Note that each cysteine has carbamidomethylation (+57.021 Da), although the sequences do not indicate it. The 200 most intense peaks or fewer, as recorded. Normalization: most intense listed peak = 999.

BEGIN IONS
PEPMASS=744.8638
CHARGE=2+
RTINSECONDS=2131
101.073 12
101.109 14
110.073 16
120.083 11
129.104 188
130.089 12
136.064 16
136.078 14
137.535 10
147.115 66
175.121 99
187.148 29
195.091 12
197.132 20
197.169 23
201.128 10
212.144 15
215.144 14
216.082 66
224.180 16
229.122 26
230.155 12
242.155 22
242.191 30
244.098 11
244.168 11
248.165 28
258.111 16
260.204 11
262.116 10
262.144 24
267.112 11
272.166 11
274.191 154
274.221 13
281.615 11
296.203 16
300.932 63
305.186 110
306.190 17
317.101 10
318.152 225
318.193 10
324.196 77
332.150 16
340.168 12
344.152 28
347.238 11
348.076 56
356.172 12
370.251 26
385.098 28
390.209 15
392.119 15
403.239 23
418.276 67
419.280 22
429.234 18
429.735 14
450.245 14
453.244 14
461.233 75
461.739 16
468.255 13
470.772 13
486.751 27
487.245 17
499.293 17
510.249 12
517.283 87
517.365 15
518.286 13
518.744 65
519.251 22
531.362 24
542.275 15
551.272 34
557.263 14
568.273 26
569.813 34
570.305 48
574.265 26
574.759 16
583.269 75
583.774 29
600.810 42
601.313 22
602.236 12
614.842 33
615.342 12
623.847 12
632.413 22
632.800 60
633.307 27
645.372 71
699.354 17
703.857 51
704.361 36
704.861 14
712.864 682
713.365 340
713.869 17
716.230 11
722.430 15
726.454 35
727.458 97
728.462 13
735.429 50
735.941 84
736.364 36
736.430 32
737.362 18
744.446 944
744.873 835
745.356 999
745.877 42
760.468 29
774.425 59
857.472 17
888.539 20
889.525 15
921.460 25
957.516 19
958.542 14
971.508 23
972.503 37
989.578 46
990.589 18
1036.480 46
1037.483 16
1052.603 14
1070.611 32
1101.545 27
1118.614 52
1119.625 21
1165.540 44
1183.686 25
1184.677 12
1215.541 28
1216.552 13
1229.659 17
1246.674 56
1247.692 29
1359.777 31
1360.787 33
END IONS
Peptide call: [-17.0265]-QIVEDM[+15.9949]EKNEVR - 0.99
Chemical formula: C61H101N17O24S
Theoretical neutral mass: 1487.6926 Da
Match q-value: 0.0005
Species: Carnobacterium maltaromaticum
Observed mass: 1487.713 Da
Stretches of unproven order: Q1-I2
Labelled peaks:
712.864 → precursor-CH4SO^2+
713.365 → precursor-CH4SO^2+ 13C
274.191 → y2
175.121 → y1
517.283 → y4
324.196 → b3
461.233 → y7^2+
583.269 → y9^2+
645.372 → y5
518.744 → y8^2+
632.800 → y10^2+
774.425 → y6
1036.480 → y8
1165.540 → y9
736.364 → precursor-NH3^2+
551.272 → y9-CH4SO^2+
583.774 → y9^2+ 13C
1215.541 → b10
344.152 → internal-VED
486.751 → y8-CH4SO^2+
633.307 → y10^2+ 13C
568.273 → b5
574.265 → y9-H2O^2+
921.460 → y7
403.239 → y3
197.132 → a2
429.234 → y7-CH4SO^2+
713.869 → precursor-CH4SO^2+ 13C2
1037.483 → y8 13C
461.739 → y7^2+ 13C
574.759 → y9-NH3^2+
296.203 → a3
392.119 → internal-EDM[+15.9949]
453.244 → b4
429.735 → y7-CH4SO^2+ 13C
101.109 → imm(K)
1216.552 → b10 13C
518.286 → y4 13C
101.073 → imm(Q)

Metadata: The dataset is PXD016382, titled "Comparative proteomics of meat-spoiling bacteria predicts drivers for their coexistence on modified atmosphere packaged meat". The sample: material: bacterial cells; medium: meat simulation medium; time: exponential growth phase. Peptides were generated by digestion with trypsin. Acquisition: HCD on Q Exactive HF-X.